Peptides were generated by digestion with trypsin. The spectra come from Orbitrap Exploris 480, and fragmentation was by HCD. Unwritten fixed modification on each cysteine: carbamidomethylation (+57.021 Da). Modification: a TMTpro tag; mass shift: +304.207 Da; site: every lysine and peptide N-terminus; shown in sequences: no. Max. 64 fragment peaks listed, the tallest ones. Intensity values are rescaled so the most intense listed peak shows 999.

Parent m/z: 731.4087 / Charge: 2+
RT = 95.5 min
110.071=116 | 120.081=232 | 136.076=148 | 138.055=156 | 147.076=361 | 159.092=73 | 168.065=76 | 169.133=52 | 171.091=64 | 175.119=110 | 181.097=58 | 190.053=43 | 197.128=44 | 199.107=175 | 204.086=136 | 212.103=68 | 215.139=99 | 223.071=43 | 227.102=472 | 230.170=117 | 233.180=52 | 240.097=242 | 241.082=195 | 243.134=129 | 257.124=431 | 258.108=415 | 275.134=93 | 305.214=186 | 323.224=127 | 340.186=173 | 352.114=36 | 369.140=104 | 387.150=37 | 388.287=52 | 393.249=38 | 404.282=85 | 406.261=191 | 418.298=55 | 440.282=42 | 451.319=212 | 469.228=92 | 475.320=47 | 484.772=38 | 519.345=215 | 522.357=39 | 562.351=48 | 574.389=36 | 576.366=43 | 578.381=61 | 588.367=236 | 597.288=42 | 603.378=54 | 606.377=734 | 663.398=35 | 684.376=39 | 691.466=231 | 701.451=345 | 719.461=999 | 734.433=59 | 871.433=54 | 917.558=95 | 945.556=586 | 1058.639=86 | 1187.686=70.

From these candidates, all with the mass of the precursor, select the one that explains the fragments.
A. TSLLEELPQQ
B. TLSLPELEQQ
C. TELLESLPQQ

Selected: B, TLSLPELEQQ. The b and y ion matches total 6 for A, 9 for B and 4 for C.

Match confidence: secure
Ions assigned: 719.461 (b4+), 606.377 (b3+), 945.556 (b6+), 227.102 (PE internal), 257.124 (y2-H2O+), 258.108 (y2-NH3+), 147.076 (y1+), 701.451 (b4-H2O+), 588.367 (b3-H2O+), 691.466 (a4+), 519.345 (b2+), 406.261 (b1+), 305.214 (intact tag), 199.107 (PE-CO internal), 340.186 (LPE internal), 243.134 (EL internal), 215.139 (EL-CO internal), 917.558 (a6+), 275.134 (y2+), 469.228 (PELE internal), 1058.639 (b7+), 1187.686 (b8+), 578.381 (a3+), 597.288 (PELEQ internal), 387.150 (y3-NH3+)